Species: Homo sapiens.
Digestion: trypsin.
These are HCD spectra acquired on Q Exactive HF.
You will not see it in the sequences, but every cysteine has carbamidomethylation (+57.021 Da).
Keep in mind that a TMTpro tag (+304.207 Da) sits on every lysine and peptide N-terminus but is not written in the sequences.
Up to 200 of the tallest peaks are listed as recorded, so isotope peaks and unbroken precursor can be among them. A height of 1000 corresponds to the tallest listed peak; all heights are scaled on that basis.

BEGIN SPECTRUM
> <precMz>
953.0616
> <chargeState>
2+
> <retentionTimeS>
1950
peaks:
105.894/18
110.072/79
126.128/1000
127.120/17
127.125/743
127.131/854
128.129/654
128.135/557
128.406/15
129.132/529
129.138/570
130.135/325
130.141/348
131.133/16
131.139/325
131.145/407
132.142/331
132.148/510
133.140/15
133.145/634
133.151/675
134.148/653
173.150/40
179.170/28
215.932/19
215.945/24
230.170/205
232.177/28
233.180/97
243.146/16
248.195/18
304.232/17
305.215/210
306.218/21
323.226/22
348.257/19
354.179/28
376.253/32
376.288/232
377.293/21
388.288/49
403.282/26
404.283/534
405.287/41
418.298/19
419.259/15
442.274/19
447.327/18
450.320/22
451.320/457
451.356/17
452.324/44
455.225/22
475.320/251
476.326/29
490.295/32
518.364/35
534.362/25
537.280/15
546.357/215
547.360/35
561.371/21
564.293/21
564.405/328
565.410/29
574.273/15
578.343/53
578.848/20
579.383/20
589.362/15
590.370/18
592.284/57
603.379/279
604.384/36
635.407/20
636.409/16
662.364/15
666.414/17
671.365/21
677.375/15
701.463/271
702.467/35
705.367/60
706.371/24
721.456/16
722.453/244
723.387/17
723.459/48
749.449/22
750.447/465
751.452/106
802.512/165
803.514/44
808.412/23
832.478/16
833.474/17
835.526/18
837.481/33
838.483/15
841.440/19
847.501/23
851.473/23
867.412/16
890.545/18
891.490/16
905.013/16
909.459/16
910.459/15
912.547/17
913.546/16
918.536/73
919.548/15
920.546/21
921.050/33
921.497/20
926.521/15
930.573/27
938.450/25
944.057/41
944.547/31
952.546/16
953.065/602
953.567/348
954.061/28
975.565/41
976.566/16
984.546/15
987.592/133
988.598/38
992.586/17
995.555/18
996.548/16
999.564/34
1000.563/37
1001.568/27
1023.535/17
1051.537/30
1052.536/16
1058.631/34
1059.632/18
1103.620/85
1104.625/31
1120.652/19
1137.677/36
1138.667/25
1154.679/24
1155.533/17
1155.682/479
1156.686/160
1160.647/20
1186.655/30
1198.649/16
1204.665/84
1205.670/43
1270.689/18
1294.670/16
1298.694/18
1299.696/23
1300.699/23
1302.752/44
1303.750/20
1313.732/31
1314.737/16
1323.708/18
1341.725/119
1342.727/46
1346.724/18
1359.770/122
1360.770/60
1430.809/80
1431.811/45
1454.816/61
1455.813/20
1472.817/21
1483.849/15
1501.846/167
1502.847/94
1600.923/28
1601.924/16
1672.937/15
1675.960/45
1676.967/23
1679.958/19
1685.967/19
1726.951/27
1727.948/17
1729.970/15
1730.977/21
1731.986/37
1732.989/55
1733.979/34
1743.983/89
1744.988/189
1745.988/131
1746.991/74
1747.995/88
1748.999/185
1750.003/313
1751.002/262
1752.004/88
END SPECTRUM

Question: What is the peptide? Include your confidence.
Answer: VAAGFPAGQTHLK (very high, 99%)

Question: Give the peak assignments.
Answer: {"110.072": "imm H", "126.128": "reporter", "127.120": "reporter", "127.125": "reporter", "127.131": "reporter", "128.129": "reporter", "128.135": "reporter", "129.132": "reporter", "129.138": "reporter", "130.135": "reporter", "130.141": "reporter", "131.133": "reporter", "131.139": "reporter", "131.145": "reporter", "132.142": "reporter", "132.148": "reporter", "133.140": "reporter", "133.145": "reporter", "133.151": "reporter", "134.148": "reporter", "305.215": "whole tag", "306.218": "whole tag isotope", "354.179": "int(PAGQ)", "376.288": "a(1)", "377.293": "a(1) isotope", "404.283": "b(1)", "405.287": "b(1) isotope", "447.327": "a(2)", "451.320": "y(1)", "452.324": "y(1) isotope", "455.225": "int(PAGQT)", "475.320": "b(2)", "476.326": "b(2) isotope", "518.364": "a(3)", "546.357": "b(3)", "547.360": "b(3) isotope", "564.405": "y(2)", "565.410": "y(2) isotope", "578.343": "y(8) 2+", "578.848": "y(8) 2+ isotope", "592.284": "int(PAGQTH)", "603.379": "b(4)", "604.384": "b(4) isotope", "662.364": "b(11)-H2O 2+", "671.365": "b(11) 2+", "701.463": "y(3)", "702.467": "y(3) isotope", "722.453": "a(5)", "723.459": "a(5) isotope", "750.447": "b(5)", "751.452": "b(5) isotope", "802.512": "y(4)", "803.514": "y(4) isotope", "847.501": "b(6)", "890.545": "a(7)", "918.536": "b(7)", "919.548": "b(7) isotope", "930.573": "y(5)", "944.057": "prec-H2O 2+", "944.547": "prec-NH3 2+", "953.065": "prec 2+", "953.567": "prec 2+ isotope", "954.061": "prec 2+ 2nd isotope", "975.565": "b(8)", "976.566": "b(8) isotope", "987.592": "y(6)", "988.598": "y(6) isotope", "1058.631": "y(7)", "1059.632": "y(7) isotope", "1103.620": "b(9)", "1104.625": "b(9) isotope", "1137.677": "y(8)-H2O", "1155.682": "y(8)", "1156.686": "y(8) isotope", "1186.655": "b(10)-H2O", "1204.665": "b(10)", "1205.670": "b(10) isotope", "1302.752": "y(9)", "1303.750": "y(9) isotope", "1313.732": "a(11)", "1314.737": "a(11) isotope", "1323.708": "b(11)-H2O", "1341.725": "b(11)", "1342.727": "b(11) isotope", "1359.770": "y(10)", "1360.770": "y(10) isotope", "1430.809": "y(11)", "1431.811": "y(11) isotope", "1454.816": "b(12)", "1455.813": "b(12) isotope", "1483.849": "y(12)-H2O", "1501.846": "y(12)", "1502.847": "y(12) isotope"}